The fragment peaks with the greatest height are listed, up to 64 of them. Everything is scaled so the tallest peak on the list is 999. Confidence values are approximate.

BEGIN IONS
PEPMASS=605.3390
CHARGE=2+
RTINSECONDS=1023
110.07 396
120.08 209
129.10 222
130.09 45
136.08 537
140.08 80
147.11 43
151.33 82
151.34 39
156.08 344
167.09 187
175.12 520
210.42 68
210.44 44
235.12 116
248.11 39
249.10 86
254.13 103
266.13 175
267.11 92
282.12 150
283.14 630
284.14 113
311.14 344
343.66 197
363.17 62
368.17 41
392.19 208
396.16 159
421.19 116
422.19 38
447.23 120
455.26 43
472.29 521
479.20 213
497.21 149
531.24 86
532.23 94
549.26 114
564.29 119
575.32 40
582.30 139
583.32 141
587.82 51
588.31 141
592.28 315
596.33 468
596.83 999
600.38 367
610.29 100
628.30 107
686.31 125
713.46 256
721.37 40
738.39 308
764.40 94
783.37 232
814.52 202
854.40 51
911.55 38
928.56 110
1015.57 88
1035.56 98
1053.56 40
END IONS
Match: [Carbamidomethyl]-HSNTIKPSIR (low, 55%) / H[Carbamidomethyl]SNTIKPSIR (very low, 30%)
Taxon: Clostridioides difficile
Measured neutral mass: 1208.663 Da
Interpreted peaks (top candidate):
immonium H: 110.07
a(1): 167.09
y(1): 175.12
a(2): 254.13
b(2): 282.12
a(3): 368.17
b(3): 396.16
y(4)-NH3: 455.26
y(4): 472.29
b(4)-H2O: 479.20
b(4): 497.21
a(5): 582.30
b(5)-H2O: 592.28
prec-H2O++: 596.33
prec-NH3++: 596.83
y(5): 600.38
b(5): 610.29
y(6): 713.46
b(6)-NH3: 721.37
b(6): 738.39
y(7): 814.52
y(8)-NH3: 911.55
y(8): 928.56
y(9): 1015.57
b(9): 1035.56

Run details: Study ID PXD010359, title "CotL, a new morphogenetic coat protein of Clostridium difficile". Organism: Clostridioides difficile 630. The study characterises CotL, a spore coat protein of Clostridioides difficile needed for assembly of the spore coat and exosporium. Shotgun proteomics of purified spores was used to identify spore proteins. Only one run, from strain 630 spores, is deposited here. Experimental condition: strain: 630; material: spores; extract: total spore proteins, urea 8 M. Proteins were proteolysed with trypsin. Instrument: Q Exactive HF (fragmentation by HCD).